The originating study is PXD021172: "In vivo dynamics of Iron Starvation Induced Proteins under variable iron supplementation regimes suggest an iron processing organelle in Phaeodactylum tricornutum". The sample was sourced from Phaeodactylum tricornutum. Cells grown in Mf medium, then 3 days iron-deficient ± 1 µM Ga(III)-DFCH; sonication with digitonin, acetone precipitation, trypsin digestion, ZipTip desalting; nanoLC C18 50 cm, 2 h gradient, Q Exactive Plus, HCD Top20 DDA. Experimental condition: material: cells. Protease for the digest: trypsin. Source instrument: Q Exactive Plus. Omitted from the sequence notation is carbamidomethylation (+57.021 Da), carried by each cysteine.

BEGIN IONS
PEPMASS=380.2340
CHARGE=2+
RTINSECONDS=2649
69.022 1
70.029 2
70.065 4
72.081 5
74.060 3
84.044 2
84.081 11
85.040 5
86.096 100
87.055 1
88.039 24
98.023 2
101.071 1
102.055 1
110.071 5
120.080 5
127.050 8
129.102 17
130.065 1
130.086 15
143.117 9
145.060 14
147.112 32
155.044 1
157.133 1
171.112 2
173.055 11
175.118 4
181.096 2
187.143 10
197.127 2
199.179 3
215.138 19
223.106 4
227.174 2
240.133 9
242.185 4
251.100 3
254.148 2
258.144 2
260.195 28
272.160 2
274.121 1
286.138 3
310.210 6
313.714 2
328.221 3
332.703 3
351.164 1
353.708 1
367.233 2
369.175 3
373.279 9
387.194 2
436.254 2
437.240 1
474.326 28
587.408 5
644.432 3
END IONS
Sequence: DGLTLLK
Assignment confidence: about even
Also possible: DGLTILK (about even)
Mass alone cannot separate the I and L versions.
Neutral mass: 758.453 Da
Peak identities (best match): y1 147.112; y2 260.195; y3 373.279; y4 474.326; y5 587.408; y6 644.432; b2 173.055; b3 286.138; y1-H2O 129.102; y1-NH3 130.086; y2-H2O 242.185; y6-H2O++ 313.714; b2-H2O 155.044; b4-H2O 369.175; a1 88.039; a2 145.060; a3 258.144; internal-GL-CO 143.117; internal-GL 171.112; internal-LT-CO 187.143; internal-LT-H2O 197.127; internal-LL-CO 199.179; internal-LT 215.138; internal-LL 227.174; internal-GLT-H2O 254.148; internal-GLT 272.160; internal-LTL-H2O 310.210; internal-LTL 328.221; immonium T 74.060; immonium K-NH3 84.081; immonium L/I 86.096